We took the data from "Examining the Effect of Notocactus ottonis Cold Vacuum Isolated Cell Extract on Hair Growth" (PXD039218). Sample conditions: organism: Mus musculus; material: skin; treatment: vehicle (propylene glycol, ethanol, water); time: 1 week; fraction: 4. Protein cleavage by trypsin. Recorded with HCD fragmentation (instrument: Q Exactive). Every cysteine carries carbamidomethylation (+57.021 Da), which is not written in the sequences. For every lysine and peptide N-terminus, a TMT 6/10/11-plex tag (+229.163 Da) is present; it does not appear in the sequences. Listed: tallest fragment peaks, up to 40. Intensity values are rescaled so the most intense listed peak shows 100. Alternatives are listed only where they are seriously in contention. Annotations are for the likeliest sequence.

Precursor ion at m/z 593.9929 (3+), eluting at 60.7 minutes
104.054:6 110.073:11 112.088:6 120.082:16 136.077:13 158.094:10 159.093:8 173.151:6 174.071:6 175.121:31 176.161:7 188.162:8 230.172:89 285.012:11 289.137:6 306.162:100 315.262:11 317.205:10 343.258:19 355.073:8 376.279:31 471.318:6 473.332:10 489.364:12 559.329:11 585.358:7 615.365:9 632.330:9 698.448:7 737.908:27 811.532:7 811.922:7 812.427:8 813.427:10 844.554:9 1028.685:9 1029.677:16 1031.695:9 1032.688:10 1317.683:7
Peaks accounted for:
175.121: y1 +R
306.162: y2 +M
317.205: b1 +S
632.330: b3 +WE
559.329: b5(2+) +QK
737.908: b8(2+) +LED
158.094: y1-NH3
289.137: y2-NH3
104.054: immonium M
112.088: immonium R-NH3
159.093: immonium W
230.172: cleaved tag
Sequences that fit:
1. SWEQKLEDMR 0.99
Mods: only the fixed ones; Formula: C72[13C]8H128N18[15N]2O23S; Error: +10.0 ppm; Share of listed intensity explained: 52%